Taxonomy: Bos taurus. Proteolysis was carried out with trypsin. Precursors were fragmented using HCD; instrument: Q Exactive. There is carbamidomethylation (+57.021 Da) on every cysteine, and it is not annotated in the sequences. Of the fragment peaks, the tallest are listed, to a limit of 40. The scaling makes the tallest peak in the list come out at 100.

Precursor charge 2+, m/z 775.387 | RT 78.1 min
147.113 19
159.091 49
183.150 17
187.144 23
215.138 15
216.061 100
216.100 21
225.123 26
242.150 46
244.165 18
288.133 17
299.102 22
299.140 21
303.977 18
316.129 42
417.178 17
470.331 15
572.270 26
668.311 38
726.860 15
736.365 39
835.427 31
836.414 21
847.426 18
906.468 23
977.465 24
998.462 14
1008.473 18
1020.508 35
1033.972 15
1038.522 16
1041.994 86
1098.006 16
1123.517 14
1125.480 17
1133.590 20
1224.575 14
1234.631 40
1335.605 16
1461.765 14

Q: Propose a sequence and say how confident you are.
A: WETLNAVTSSWQK (0.99)

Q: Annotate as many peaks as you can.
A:
147.113: y1
159.091: Imm-W
288.133: a2
316.129: b2
417.178: b3
736.365: y6
835.427: y7
906.468: y8
1020.508: y9
1133.590: y10
1234.631: y11

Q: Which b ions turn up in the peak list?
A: b2 and b3.

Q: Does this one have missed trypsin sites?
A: Count: 0.

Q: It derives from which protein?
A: Utrophin (UTRN, A0AAA9TJR2), residues 2677 to 2689.

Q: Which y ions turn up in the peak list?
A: y1, y6, y7, y8, y9, y10 and y11.